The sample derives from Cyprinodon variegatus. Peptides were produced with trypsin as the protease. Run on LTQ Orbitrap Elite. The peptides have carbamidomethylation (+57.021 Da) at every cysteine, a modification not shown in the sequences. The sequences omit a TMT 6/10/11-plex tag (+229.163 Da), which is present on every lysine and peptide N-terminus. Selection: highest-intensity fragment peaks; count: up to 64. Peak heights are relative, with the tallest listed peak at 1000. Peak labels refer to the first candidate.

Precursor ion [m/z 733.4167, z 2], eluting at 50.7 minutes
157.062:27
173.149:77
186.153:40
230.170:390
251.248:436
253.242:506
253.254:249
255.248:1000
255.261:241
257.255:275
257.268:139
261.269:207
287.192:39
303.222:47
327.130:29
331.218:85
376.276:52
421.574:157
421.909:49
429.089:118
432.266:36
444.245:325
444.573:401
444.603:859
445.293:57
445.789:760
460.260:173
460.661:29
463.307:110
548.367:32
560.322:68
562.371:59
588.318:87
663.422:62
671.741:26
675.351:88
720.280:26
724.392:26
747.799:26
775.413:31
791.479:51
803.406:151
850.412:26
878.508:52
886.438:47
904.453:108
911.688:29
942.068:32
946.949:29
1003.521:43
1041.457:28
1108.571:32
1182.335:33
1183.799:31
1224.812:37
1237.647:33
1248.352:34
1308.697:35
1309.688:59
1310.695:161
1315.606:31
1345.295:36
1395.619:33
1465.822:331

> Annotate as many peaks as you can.
| m/z | ion |
|---|---|
| 376.276 | y1 |
| 463.307 | y2 |
| 562.371 | y3 |
| 663.422 | y4 |
| 791.479 | y5 |
| 878.508 | y6 |
| 331.218 | b1 |
| 460.260 | b2 |
| 588.318 | b3 |
| 675.351 | b4 |
| 803.406 | b5 |
| 904.453 | b6 |
| 1003.521 | b7 |
| 445.293 | y2-18 |
| 886.438 | b6-18 |
| 303.222 | a1 |
| 432.266 | a2 |
| 560.322 | a3 |
| 775.413 | a5 |
| 1465.822 | precursor |
| 230.170 | whole tag |

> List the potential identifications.
TEQSQTVSK [confident, 99%]

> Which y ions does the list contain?
y1, y2, y3, y4, y5 and y6.